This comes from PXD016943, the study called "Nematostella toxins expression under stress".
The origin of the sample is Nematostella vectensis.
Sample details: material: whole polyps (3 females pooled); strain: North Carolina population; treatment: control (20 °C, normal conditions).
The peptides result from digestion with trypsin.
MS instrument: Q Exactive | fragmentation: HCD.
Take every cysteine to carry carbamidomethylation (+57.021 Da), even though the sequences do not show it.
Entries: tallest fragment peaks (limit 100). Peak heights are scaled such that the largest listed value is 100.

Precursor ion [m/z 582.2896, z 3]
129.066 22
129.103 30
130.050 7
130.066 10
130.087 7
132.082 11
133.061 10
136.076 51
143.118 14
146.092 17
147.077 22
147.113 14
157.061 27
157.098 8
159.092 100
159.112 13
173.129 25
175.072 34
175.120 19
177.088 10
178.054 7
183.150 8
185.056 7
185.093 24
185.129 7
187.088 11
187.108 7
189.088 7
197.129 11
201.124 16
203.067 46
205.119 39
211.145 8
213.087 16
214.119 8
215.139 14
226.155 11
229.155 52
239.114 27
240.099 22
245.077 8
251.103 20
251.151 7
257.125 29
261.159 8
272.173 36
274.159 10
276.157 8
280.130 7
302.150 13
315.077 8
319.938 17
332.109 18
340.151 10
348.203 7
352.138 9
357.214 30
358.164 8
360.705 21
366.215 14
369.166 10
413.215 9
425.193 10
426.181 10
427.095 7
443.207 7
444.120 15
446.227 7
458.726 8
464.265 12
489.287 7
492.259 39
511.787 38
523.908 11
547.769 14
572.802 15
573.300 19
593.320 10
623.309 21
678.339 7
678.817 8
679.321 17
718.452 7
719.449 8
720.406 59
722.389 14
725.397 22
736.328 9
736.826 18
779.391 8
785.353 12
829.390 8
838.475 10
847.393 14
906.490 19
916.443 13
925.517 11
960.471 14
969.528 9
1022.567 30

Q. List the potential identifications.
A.
1. SDELDYPSIAQLHEK (confidence 99%)

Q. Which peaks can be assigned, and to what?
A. {"136.08": "imm(Y)", "203.07": "b_2", "511.79": "y_9++", "175.07": "a_2", "129.10": "y_1-H2O", "1022.57": "y_9", "725.40": "y_6", "332.11": "b_3", "147.11": "y_1", "925.52": "y_8", "593.32": "y_10++", "838.48": "y_7", "413.22": "y_3", "276.16": "y_2", "185.06": "b_2-H2O", "130.09": "y_1-NH3"}

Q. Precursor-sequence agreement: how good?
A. The theoretical value, m/z 582.2845, yields a relative error of +8.8 ppm.